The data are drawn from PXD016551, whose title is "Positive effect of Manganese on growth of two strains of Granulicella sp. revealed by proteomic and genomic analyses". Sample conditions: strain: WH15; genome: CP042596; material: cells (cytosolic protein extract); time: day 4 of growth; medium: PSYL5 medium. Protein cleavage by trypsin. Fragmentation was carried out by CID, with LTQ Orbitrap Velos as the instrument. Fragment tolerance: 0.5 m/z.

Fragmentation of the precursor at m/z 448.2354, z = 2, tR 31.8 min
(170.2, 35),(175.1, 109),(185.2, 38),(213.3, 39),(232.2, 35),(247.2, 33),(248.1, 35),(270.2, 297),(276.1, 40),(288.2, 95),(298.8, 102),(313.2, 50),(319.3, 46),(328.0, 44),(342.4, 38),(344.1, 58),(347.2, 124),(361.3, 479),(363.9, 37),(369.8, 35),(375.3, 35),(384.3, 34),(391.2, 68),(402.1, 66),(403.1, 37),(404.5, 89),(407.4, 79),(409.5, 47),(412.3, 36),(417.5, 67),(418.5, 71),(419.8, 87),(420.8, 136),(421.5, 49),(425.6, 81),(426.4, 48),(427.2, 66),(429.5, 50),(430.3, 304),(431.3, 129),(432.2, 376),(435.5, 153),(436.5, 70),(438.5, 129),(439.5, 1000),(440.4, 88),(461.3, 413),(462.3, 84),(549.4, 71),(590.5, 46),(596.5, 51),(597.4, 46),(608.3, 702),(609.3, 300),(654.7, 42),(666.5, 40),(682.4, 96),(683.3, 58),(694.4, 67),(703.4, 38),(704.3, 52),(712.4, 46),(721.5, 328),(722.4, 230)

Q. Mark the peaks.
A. 175.1 b2 or y1; 270.2 b3-H2O; 288.2 b3; 347.2 y3; 361.3 y6(2+); 439.5 precursor-H2O(2+); 461.3 y4; 462.3 y4 iso1; 549.4 b5; 608.3 y5; 609.3 y5 iso1; 721.5 y6

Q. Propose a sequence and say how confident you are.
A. SSLFNTAR - very strong, 99%

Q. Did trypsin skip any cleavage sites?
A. No missed cleavages.

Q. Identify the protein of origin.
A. GDP-mannose 4,6-dehydratase (gmd, A0A7W7ZAH1, Granulicella aggregans), residues 35 to 42; the same sequence is also encoded elsewhere (other genes: 1).

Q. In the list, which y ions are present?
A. y3, y4, y5 and y6.

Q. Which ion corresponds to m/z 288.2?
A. The signal at m/z 288.2 corresponds to b3, namely the first 3 residues (SSL), charge 1+.